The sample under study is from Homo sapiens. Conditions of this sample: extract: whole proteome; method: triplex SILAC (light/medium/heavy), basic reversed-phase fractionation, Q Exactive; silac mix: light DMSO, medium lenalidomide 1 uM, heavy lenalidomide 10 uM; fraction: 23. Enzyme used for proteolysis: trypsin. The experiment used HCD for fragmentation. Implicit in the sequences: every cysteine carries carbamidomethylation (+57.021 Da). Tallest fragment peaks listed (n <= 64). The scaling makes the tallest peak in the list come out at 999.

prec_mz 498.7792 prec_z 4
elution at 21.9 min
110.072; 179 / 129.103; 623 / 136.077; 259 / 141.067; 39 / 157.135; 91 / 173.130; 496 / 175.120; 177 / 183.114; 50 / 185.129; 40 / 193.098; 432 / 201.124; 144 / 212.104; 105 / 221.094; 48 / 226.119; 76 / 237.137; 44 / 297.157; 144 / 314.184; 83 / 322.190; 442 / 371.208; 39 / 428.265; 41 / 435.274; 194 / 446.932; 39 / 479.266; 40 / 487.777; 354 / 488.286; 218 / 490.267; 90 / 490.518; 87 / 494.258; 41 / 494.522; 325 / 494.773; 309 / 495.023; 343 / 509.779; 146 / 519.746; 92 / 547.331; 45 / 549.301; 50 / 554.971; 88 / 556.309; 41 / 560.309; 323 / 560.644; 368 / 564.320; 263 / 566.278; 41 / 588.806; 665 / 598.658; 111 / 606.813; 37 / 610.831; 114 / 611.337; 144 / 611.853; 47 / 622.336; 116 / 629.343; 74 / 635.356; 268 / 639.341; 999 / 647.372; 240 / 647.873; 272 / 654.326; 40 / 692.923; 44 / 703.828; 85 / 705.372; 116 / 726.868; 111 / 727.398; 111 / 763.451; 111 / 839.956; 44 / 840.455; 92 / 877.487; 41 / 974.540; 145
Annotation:
110.072 → imm H
175.120 → y1
183.114 → b2-NH3
297.157 → b3-NH3
314.184 → b3
371.208 → y9^3+
435.274 → y3
446.932 → y11^3+
479.266 → y8-NH3^2+
487.777 → y8^2+
494.522 → prec-NH3^4+
494.773 → prec-NH3^4+ 13C
495.023 → prec-NH3^4+ 13C2
509.779 → b9^2+
549.301 → b10-H2O^2+
556.309 → y9^2+
560.309 → y14^3+
560.644 → y14^3+ 13C
564.320 → y4
606.813 → b11-NH3^2+
635.356 → y5
654.326 → b6
705.372 → internal-PQDKVH
727.398 → y12^2+
763.451 → y6
839.956 → y14^2+
877.487 → y7
974.540 → y8
Candidate sequences:
1. KANPQDKVHPNKAEFIR | confident
Modified residues: none | Calculated monoisotopic mass: 1991.0701 Da | Share of listed intensity explained: 40% | Species: Homo sapiens | Neutral mass: 1991.088 Da | Stretches of unproven order: K1-N3, P4-Q5, K7-V8, F15-I16